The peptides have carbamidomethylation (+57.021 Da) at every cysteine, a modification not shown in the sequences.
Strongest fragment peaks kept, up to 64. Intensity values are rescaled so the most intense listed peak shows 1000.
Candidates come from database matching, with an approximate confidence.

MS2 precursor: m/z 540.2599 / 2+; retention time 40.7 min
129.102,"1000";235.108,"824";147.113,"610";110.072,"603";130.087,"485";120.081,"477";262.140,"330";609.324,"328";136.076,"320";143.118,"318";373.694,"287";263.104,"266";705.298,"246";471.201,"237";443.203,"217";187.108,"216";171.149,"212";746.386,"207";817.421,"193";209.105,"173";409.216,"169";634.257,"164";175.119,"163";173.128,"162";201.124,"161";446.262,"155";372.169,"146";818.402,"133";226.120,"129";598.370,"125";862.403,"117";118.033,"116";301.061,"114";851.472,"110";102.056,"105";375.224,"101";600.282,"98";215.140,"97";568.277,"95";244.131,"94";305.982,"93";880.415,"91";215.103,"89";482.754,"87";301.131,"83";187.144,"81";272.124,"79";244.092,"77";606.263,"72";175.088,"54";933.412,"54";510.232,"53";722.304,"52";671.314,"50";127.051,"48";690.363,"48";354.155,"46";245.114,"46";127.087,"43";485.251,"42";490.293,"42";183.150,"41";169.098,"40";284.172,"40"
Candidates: {"DFAHYAIDK": 0.99}
Chemical formula: C50H70N12O15
Explained intensity: 69%
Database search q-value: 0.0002
Precursor neutral mass: 1078.505 Da
Assigned peaks:
129.102,"1000" y1-H2O;235.108,"824" a2;147.113,"610" y1;110.072,"603" imm. H;130.087,"485" y1-NH3;120.081,"477" imm. F;262.140,"330" y2;609.324,"328" y5;136.076,"320" imm. Y;143.118,"318" n/a;373.694,"287" y6 2+;263.104,"266" b2;705.298,"246" b6;471.201,"237" b4;443.203,"217" a4;187.108,"216" n/a;171.149,"212" n/a;746.386,"207" y6;817.421,"193" y7;209.105,"173" internal-AH;409.216,"169" y7 2+;634.257,"164" b5;175.119,"163" n/a;173.128,"162" n/a;201.124,"161" n/a;446.262,"155" y4;372.169,"146" internal-AHY;818.402,"133" n/a;226.120,"129" n/a;598.370,"125" n/a;862.403,"117" n/a;118.033,"116" n/a;301.061,"114" n/a;851.472,"110" n/a;102.056,"105" n/a;375.224,"101" y3;600.282,"98" n/a;215.140,"97" n/a;568.277,"95" n/a;244.131,"94" y2-H2O;305.982,"93" n/a;880.415,"91" n/a;215.103,"89" n/a;482.754,"87" y8 2+;301.131,"83" internal-HY;187.144,"81" n/a;272.124,"79" n/a;244.092,"77" n/a;606.263,"72" n/a;175.088,"54" n/a;933.412,"54" b8;510.232,"53" n/a;722.304,"52" n/a;671.314,"50" n/a;127.051,"48" n/a;690.363,"48" n/a;354.155,"46" n/a;245.114,"46" y2-NH3;127.087,"43" n/a;485.251,"42" internal-HYAI;490.293,"42" n/a;183.150,"41" n/a;169.098,"40" n/a;284.172,"40" n/a

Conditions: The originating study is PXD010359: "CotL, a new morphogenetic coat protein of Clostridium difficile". Sample source (organism): Clostridioides difficile 630. Spore protein pellets in 8 M urea/100 mM NH4HCO3, sonicated, reduced (TCEP), alkylated (iodoacetamide), digested with Lys-C then trypsin, C18 desalted; nLC-1000 coupled to Q Exactive HF, DDA. The sample: strain: 630; material: spores; extract: total spore proteins, urea 8 M. Proteolytic enzyme: trypsin. Instrument: Q Exactive HF, HCD.